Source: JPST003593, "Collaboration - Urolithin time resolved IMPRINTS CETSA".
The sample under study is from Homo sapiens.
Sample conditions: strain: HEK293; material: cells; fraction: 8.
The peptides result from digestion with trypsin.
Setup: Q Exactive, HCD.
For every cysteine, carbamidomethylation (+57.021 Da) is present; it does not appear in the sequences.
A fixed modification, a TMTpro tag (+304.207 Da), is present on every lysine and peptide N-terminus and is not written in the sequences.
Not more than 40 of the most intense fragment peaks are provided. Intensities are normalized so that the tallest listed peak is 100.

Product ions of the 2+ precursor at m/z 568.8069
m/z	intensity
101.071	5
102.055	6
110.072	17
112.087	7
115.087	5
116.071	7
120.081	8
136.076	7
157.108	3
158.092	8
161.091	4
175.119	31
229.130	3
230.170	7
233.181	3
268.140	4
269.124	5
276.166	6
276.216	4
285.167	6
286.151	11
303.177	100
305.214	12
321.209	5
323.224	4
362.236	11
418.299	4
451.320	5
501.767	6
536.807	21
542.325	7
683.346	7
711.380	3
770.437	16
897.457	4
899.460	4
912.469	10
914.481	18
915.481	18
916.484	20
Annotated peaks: y1 +R 175.119, y2 +Q 303.177, b1 +G 362.236, y1-18 157.108, y1-17 158.092, y2-18 285.167, y2-17 286.151, y6-64 711.380, b3-64 542.325, b5-64 770.437, p-64(2+) 536.807, immonium Q 101.071, immonium R-17 112.087, tag ion 305.214
Best candidate: GPM(+15.99)LDQR [possible, 60%]; or GPM(+15.99)IDQR [possible, 40%]
Leucine and isoleucine cannot be told apart here.
Precursor neutral mass: 1135.599 Da